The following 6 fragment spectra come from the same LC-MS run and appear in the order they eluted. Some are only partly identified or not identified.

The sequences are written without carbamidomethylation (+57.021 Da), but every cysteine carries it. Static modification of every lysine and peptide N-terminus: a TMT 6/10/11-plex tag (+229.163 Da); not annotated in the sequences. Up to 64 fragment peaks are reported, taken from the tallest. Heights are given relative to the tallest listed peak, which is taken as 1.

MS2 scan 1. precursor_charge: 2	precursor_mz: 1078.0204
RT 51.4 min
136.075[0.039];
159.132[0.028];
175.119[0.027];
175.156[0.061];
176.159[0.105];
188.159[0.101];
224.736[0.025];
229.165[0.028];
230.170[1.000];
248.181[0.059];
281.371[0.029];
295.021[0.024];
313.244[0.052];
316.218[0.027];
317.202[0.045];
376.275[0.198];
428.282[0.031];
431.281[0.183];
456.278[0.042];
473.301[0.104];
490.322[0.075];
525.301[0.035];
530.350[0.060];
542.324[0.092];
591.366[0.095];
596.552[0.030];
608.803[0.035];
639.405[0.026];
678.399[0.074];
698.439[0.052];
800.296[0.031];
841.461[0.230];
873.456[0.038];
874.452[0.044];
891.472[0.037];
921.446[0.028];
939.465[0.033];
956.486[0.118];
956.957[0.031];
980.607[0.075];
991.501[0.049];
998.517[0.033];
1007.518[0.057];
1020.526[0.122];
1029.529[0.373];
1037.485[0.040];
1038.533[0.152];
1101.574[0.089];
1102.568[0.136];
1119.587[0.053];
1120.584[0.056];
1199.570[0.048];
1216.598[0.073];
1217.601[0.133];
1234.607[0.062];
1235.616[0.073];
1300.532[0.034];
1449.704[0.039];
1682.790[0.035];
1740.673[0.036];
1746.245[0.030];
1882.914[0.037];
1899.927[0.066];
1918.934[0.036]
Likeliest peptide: SRS[Phospho]TTELDDYSTNK [65%]; or SRSTT[Phospho]ELDDYSTNK [15%]; or SRST[Phospho]TELDDYSTNK [15%]
These differ only in where the modification sits.
Observed mass: 2154.026 Da
Peaks accounted for under the best match: imm(Y) 136.075 | intact tag 230.170 | b1 317.202 | y1 376.275 | b2-NH3 456.278 | b2 473.301 | y2 490.322 | b3-H3PO4 542.324 | y3 591.366 | b9-H3PO4(2+) 608.803 | y4 678.399 | y5 841.461 | b6-H3PO4 873.456 | y6-NH3 939.465 | y6 956.486 | b8-H3PO4 1101.574 | b9-H3PO4 1216.598

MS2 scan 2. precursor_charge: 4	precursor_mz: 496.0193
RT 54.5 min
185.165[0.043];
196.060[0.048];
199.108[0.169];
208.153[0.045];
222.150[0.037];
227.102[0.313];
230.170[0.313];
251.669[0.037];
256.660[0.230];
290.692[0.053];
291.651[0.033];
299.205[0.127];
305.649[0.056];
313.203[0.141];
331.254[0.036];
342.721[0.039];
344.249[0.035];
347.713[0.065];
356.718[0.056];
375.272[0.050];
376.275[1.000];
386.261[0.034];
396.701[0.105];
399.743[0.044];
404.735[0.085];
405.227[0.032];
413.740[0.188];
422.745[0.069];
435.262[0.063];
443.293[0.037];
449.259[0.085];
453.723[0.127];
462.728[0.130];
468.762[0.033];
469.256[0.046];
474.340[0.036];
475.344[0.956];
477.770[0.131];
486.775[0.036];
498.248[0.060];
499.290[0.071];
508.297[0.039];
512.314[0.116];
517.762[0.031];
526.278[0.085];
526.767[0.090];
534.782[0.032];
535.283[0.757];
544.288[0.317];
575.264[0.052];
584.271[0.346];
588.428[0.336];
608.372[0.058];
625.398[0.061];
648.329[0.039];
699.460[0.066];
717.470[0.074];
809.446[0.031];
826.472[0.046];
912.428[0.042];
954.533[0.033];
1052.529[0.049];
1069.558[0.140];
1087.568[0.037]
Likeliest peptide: RGS[Phospho]LSNAGDPEIVK [99%]
Formula: C76[13C]8H144N21[15N]2O29P | Theoretical neutral mass: 1980.0447 Da | Error: +1.7 ppm | Cleavages seen: 9 of 13 | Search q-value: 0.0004 | Observed mass: 1980.048 Da | Order not shown by the fragments: R1-G2, L4-N6, G8-D9
Peaks accounted for: int PE-CO 199.108 | b2(2+) 222.150 | int PE 227.102 | intact tag 230.170 | b3-H3PO4(2+) 256.660 | b3(2+) 305.649 | b4-H3PO4(2+) 313.203 | b5-H3PO4(2+) 356.718 | y1 376.275 | b5-H2O(2+) 396.701 | b6-H3PO4(2+) 413.740 | b2 443.293 | b7-H3PO4(2+) 449.259 | b6-H2O(2+) 453.723 | b6(2+) 462.728 | y2 475.344 | b8-H3PO4(2+) 477.770 | b7(2+) 498.248 | b3-H3PO4 512.314 | b9-H3PO4(2+) 535.283 | b9-H2O(2+) 575.264 | b9(2+) 584.271 | y3 588.428 | b4-H3PO4 625.398 | b11-H3PO4(2+) 648.329 | y4-H2O 699.460 | y4 717.470 | b6-H3PO4 826.472 | b8-H3PO4 954.533 | b9-H3PO4 1069.558

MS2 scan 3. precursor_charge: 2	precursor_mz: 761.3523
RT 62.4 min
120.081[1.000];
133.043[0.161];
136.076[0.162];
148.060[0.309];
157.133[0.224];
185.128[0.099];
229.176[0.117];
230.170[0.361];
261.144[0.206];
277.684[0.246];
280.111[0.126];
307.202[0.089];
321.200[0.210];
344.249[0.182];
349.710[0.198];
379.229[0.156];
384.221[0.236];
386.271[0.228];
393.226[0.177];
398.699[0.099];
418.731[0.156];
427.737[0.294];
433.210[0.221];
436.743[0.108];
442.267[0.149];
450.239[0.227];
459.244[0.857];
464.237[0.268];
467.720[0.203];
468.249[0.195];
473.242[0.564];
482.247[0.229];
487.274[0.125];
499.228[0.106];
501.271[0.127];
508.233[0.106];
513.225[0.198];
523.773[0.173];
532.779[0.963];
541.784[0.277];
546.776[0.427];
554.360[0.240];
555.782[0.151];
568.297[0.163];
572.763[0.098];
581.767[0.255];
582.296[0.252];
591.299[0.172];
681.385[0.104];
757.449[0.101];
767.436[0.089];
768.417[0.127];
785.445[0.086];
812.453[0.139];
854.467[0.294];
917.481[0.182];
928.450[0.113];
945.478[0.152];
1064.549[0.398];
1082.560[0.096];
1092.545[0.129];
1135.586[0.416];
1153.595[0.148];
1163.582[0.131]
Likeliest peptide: RVS[Phospho]SGSCFALE [95%]; or RVSS[Phospho]GSCFALE [5%]
These differ only in where the modification sits.
Formula: C58[13C]4H102N16[15N]O23PS | Theoretical neutral mass: 1520.6897 Da | Error: +0.2 ppm | Cleavages seen: 4 of 10 | Observed mass: 1520.690 Da | Order not shown by the fragments: V2-G5, S6-A9
Peaks accounted for under the best match: imm(F) 120.081 | imm(C(cam)) 133.043 | y1 148.060 | intact tag 230.170 | y2 261.144 | b5-H3PO4(2+) 349.710 | b1 386.271 | b6-H3PO4(2+) 393.226 | b5(2+) 398.699 | b6-H2O(2+) 433.210 | b7-H3PO4(2+) 473.242 | b7-H2O(2+) 513.225 | b8-H3PO4(2+) 546.776 | b3-H3PO4 554.360 | b9-H3PO4(2+) 582.296 | b6-H3PO4 785.445 | b7-H3PO4 945.478 | b8-H3PO4 1092.545 | b9-H3PO4 1163.582

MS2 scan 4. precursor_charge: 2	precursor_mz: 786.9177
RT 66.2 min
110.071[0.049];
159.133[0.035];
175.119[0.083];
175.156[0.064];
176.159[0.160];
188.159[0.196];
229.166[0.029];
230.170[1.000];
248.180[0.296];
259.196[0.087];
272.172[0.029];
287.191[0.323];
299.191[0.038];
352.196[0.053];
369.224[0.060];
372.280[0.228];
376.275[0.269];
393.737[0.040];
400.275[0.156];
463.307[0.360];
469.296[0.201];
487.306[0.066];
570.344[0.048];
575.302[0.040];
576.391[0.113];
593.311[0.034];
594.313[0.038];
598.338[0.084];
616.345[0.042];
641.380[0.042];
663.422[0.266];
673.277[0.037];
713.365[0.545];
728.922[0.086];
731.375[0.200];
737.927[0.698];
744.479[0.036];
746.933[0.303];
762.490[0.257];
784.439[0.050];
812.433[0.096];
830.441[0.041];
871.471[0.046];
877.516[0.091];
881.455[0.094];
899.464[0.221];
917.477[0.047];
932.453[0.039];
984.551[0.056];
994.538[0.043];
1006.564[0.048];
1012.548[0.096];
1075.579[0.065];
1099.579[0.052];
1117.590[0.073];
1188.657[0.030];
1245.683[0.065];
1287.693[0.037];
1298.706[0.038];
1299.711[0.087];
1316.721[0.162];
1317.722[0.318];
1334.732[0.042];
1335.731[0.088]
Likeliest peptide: GLS[Phospho]EDVSISK [99%]
Formula: C59[13C]8H116N13[15N]2O25P | Theoretical neutral mass: 1571.8213 Da | Error: -0.3 ppm | Cleavages seen: 9 of 9 | Observed mass: 1571.821 Da | Order not shown by the fragments: none
Peaks accounted for: intact tag 230.170 | a1 259.196 | b1 287.191 | a2 372.280 | y1 376.275 | b2 400.275 | y2 463.307 | b3-H3PO4 469.296 | y3 576.391 | b4-H3PO4 598.338 | y4 663.422 | b5-H3PO4 713.365 | precursor-H3PO4(2+) 737.927 | y5-H2O 744.479 | y5 762.490 | b6-H3PO4 812.433 | y6 877.516 | b7-H3PO4 899.464 | y7 1006.564 | b8-H3PO4 1012.548 | y8-H3PO4 1075.579 | b9-H3PO4 1099.579 | y9-H3PO4 1188.657

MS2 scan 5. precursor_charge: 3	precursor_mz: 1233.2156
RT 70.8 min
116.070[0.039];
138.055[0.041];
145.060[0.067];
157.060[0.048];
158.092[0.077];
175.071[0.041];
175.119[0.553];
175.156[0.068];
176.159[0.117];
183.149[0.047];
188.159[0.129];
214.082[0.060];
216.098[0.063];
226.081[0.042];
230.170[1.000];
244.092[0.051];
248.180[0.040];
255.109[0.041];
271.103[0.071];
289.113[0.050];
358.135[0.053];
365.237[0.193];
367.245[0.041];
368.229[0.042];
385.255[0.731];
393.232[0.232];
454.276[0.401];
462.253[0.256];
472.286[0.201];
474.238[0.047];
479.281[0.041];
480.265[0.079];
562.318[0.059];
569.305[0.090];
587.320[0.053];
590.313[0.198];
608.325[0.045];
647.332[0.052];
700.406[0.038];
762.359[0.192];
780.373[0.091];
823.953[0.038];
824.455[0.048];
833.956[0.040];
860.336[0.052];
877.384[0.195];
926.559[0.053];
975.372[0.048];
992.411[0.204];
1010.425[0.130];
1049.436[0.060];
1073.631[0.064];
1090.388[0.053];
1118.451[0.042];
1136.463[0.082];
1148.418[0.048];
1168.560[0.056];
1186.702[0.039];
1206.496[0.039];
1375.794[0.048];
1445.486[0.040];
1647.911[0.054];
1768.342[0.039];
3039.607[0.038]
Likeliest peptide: YS[Phospho]QGDDDGSSSSGGSSVAGSQSTLFKDS[Phospho]PLR [98%]
Formula: C141[13C]8H237N39[15N]2O64P2 | Theoretical neutral mass: 3696.6235 Da | Error: +0.4 ppm | Cleavages seen: 6 of 30 | Observed mass: 3696.625 Da | Order not shown by the fragments: S2-D5, G8-S28, P29-L30
Peaks accounted for: int GS 145.060 | int SS-H2O 157.060 | y1-NH3 158.092 | int SS 175.071 | y1 175.119 | int SQ 216.098 | intact tag 230.170 | int SSGG 289.113 | a1 365.237 | y3-H2O 367.245 | y3-NH3 368.229 | y3 385.255 | b1 393.232 | y4-H3PO4 454.276 | b2-H3PO4 462.253 | y5-H3PO4 569.305 | b3-H3PO4 590.313 | b4-H3PO4 647.332 | b5-H3PO4 762.359 | y13-H3PO4(2+) 823.953 | y13-H3PO4(2+)+i 824.455 | b5 860.336 | b6-H3PO4 877.384 | y6-H3PO4 926.559 | b6 975.372 | b7-H3PO4 992.411 | b8-H3PO4 1049.436 | y7-H3PO4 1073.631 | b7 1090.388 | b9-H3PO4 1136.463 | y8-H3PO4 1186.702

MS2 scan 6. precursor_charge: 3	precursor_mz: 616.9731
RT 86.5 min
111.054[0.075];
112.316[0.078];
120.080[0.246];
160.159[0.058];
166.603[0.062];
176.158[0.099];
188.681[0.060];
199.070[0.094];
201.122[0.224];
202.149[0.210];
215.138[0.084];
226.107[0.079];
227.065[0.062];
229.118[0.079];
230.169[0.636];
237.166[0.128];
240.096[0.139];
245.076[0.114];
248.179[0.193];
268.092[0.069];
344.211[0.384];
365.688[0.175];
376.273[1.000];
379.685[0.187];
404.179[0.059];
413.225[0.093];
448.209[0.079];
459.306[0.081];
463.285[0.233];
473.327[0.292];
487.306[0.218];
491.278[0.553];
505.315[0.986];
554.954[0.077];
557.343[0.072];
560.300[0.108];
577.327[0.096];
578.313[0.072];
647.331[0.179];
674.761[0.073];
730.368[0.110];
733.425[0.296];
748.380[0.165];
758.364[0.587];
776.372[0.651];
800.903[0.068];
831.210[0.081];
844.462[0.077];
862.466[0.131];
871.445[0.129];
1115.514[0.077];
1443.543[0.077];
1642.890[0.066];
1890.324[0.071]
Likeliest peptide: NFSS[Phospho]EIEDLEK [95%]
Formula: C72[13C]8H128N15[15N]2O30P | Theoretical neutral mass: 1847.8960 Da | Error: +0.8 ppm | Cleavages seen: 7 of 10 | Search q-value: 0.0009 | Observed mass: 1847.897 Da | Order not shown by the fragments: S4-I6, D8-L9
Peaks accounted for: imm(F) 120.080 | int DL-CO 201.122 | int ED-H2O 227.065 | int DL 229.118 | intact tag 230.169 | int ED 245.076 | b1 344.211 | y1 376.273 | a2 463.285 | y2-H2O 487.306 | b2 491.278 | y2 505.315 | b3-H2O 560.300 | b3 578.313 | b4-H3PO4 647.331 | y4 733.425 | b5-H3PO4 776.372 | y5-H2O 844.462 | y5 862.466

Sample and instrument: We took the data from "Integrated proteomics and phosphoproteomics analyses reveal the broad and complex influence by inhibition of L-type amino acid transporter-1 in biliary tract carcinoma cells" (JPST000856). Sample from Homo sapiens. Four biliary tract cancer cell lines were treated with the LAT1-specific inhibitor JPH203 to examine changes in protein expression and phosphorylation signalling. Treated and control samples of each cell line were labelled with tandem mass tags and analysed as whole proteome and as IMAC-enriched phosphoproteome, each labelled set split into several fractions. Experimental condition: strain: KKU-213; material: biliary tract cancer cells; extract: IMAC phosphopeptide enrichment. Proteins were digested with trypsin. Instrument for these spectra: Q Exactive.